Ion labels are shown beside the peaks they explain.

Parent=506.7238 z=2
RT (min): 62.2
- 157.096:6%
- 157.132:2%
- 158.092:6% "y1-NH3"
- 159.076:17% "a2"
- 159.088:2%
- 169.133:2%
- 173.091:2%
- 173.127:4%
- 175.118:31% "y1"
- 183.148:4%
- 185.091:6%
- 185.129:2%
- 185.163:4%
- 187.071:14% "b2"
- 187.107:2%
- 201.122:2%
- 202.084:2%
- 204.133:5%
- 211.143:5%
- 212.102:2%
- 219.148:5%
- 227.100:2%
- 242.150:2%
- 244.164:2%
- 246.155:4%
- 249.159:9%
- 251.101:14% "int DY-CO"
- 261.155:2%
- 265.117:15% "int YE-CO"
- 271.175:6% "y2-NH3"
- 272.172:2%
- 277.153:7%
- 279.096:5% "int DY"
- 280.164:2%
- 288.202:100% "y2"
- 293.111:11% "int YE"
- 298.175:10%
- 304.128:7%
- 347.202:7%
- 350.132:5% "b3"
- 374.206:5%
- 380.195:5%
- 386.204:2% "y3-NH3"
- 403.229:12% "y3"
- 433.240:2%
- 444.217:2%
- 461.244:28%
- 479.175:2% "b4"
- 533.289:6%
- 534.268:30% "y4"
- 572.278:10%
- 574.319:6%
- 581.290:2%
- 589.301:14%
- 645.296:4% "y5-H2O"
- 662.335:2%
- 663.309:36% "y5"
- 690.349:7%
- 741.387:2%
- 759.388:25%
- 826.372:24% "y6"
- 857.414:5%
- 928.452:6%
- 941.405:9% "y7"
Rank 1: ADYEMDIR, probability 99%
Bonds covered: 7 of 7 | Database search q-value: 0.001 | Order taken from the database: none

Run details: Digestion was done with trypsin. Instrument | Q Exactive.